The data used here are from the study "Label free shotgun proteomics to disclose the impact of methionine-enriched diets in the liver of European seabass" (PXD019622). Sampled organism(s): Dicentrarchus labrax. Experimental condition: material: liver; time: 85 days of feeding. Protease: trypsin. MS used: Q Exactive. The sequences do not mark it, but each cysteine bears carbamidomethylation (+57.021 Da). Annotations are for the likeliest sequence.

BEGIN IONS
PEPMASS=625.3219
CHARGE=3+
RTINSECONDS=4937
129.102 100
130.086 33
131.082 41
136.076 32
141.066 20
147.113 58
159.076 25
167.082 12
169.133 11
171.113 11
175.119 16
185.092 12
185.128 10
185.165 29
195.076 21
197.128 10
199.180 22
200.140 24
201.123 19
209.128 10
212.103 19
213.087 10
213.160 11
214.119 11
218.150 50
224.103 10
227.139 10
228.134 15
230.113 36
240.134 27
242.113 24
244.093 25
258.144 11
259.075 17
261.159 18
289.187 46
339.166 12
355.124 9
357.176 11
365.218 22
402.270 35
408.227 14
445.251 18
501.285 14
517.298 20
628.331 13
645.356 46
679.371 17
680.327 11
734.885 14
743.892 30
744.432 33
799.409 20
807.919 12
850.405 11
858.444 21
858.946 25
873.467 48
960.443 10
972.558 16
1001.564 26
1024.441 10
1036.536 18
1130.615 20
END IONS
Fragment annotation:
mz,ion
147.113,y1 +K
218.150,y2 +A
289.187,y3 +A
402.270,y4 +I
517.298,y5 +D
645.356,y6 +Q
744.432,y7 +V
873.467,y8 +E
1001.564,y9 +K
501.285,y9^2
1130.615,y10 +E
679.371,y12^2 +NI
743.892,y13^2 +E
807.919,y14^2 +Q
858.444,y15^2 +T
159.076,b2 +GT
129.102,y1-H2O
130.086,y1-NH3
200.140,y2-H2O
201.123,y2-NH3
628.331,y6-NH3
734.885,y13-H2O^2
799.409,y14-NH3^2
141.066,b2-H2O
242.113,b3-H2O
131.082,a2
185.128,internal IA
212.103,internal TQ-H2O
228.134,internal NI
230.113,internal TQ
240.134,internal EK-H2O
244.093,internal EN
258.144,internal EK
339.166,internal ENI-H2O
357.176,internal ENI
858.946,y15^2 13C
Possible identities: {"GTTQENIEKEVQDIAAK": 0.99}
PTMs: none; Calculated monoisotopic mass: 1872.9429 Da; Precursor mass error: +0.5 ppm; Share of listed intensity explained: 71%; Cleavages seen: 14 of 16; Source protein: Phytanoyl-CoA dioxygenase, peroxisomal (phyh, A0A8P4K2P9); Neutral mass: 1872.944 Da; Order not fixed by the main ion series: G1-T2, N6-I7